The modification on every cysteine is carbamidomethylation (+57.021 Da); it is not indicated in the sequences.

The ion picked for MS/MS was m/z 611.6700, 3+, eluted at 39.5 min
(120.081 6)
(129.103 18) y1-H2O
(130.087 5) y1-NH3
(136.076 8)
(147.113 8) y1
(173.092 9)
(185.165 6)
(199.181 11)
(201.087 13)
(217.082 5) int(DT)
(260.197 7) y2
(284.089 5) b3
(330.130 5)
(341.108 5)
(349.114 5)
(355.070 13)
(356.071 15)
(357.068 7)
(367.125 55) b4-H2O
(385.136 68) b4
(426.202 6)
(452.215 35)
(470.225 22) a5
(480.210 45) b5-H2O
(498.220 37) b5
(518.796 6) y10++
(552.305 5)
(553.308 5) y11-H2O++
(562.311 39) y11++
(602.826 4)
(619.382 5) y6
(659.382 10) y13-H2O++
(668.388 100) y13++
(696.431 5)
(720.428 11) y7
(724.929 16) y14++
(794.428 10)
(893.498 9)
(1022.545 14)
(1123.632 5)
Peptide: [Gln->pyro-Glu]-QGDTILVSGMKTGSSKLK (confidence 0.90)
PTMs: cyclisation to pyroglutamate on the N-terminus | Chemical formula: C78H137N21O27S | Theoretical neutral mass: 1831.9713 Da | Share of listed intensity explained: 70% | Precursor neutral mass: 1831.988 Da | Order taken from the database: Q1-D3, L6-V7, G9-K11, G13-K16

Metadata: The sample was sourced from Homo sapiens. Peptides were produced with trypsin as the protease. Spectra were acquired by HCD fragmentation.